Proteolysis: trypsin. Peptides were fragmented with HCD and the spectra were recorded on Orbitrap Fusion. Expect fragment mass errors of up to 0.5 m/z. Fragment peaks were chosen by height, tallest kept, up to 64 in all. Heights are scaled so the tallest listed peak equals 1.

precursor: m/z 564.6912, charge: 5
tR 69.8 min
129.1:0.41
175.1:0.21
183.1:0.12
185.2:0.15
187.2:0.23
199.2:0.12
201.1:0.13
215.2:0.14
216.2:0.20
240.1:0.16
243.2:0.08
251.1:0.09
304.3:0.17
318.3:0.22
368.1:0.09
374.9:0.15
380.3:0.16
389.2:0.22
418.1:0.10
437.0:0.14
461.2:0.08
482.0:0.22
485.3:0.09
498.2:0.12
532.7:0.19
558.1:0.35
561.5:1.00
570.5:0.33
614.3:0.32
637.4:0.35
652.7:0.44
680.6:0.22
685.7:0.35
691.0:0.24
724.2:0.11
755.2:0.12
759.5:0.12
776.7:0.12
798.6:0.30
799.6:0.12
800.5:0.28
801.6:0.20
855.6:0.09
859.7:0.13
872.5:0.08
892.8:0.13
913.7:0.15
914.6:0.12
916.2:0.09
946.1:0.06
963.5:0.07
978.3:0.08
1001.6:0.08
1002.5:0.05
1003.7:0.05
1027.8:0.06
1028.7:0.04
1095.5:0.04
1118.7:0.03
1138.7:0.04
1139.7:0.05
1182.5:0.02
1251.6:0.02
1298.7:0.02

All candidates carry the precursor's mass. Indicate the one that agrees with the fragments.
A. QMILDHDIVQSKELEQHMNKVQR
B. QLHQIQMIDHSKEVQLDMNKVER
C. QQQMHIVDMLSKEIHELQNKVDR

Option C, QQQMHIVDMLSKEIHELQNKVDR. Matched b and y fragment ions: 4 for A, 9 for B and 24 for C.

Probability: 99%
Peak assignments:
b2(2+)	129.1
y1	175.1
b2-NH3	240.1
b3-NH3	368.1
y6(2+)	380.3
y3	389.2
y7(2+)	437.0
y11(3+)	461.2
y13(3+)	532.7
y14(3+)	570.5
y15(3+) or y5-NH3	614.3
y16(3+)	652.7
y17(3+)	685.7
y11(2+)	691.0
y12(2+)	755.2
y6	759.5
y13(2+)	798.6
y7	872.5
b8-NH3	963.5
y16(2+)	978.3
y8	1001.6
y8 13C	1002.5
y17(2+)	1027.8
b18(2+)	1095.5
y9	1138.7
y10	1251.6